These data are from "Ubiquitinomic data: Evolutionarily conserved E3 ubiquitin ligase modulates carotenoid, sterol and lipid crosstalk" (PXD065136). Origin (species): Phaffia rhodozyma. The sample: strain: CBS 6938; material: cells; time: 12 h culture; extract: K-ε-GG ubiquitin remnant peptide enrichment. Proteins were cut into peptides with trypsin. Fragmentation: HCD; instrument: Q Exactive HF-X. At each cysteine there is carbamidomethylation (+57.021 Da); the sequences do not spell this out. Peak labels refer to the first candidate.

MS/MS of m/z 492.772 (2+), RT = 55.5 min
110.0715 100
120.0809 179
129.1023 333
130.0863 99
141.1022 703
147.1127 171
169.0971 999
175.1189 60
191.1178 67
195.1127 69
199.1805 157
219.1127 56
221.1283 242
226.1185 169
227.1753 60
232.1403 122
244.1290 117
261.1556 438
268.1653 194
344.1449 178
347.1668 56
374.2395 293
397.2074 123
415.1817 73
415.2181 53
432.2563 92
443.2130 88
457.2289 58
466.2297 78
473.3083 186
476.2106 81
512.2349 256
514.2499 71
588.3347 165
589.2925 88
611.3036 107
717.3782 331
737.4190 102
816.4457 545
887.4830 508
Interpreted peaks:
147.1127 y1 +K
261.1556 y2 +N
374.2395 y3 +L
473.3083 y4 +V
588.3347 y5 +D
717.3782 y6 +E
816.4457 y7 +V
887.4830 y8 +A
169.0971 b2 +PA
268.1653 b3 +V
397.2074 b4 +E
512.2349 b5 +D
611.3036 b6 +V
129.1023 y1-H2O
130.0863 y1-NH3
244.1290 y2-NH3
141.1022 a2
344.1449 int. VED
415.1817 int. AVED
443.2130 int. VEDV
457.2289 int. EDVL
Candidates, best first:
* PAVEDVLNK (99%)
PTMs: none | Theoretical neutral mass: 983.5288 Da | Share of listed intensity explained: 76% | Backbone bonds with an ion: 8 of 8 | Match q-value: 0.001 | Neutral mass: 983.529 Da | Stretches of unproven order: none